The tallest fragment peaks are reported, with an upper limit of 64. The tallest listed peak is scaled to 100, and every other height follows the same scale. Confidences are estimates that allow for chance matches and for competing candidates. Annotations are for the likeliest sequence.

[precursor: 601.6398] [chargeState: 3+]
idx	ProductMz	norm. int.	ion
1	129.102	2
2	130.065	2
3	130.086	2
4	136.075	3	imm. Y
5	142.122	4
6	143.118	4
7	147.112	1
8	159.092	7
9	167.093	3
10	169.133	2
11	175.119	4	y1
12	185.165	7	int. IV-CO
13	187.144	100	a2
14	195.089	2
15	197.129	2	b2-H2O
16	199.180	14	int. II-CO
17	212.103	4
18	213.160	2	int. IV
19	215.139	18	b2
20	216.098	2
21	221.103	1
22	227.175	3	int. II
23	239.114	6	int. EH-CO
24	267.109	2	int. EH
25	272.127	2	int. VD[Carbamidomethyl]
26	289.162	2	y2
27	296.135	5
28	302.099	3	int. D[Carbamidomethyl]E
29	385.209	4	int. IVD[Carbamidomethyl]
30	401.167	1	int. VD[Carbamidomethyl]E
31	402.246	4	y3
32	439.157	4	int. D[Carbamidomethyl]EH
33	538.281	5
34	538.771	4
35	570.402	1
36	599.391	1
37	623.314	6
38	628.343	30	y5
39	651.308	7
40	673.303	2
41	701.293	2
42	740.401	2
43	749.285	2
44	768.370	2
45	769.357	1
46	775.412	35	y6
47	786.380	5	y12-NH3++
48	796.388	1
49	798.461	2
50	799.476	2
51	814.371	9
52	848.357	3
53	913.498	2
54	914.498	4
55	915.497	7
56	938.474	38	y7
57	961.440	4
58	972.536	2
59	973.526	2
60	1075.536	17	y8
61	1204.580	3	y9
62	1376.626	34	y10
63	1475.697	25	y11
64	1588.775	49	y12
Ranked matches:
- TIIVD[Carbamidomethyl]EHYFPEINR [0.65]
- TIIVDE[Carbamidomethyl]HYFPEINR [0.10]
- something else [0.25]
Localization is not certain.
Observed mass: 1801.898 Da

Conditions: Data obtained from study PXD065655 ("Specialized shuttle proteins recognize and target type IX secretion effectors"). The specimen is from Flavobacterium johnsoniae. Conditions of this sample: strain: CJ1827 (streptomycin-resistant derivative of ATCC 17061); material: cell lysate; medium: Casitone Yeast Extract (CYE); extract: anti-GFP co-immunoprecipitation after DSSO cross-linking. Digested with trypsin. Instrument of acquisition: Q Exactive Plus. Fragment m/z values are singly charged equivalents where a charge could be assigned, and as recorded otherwise.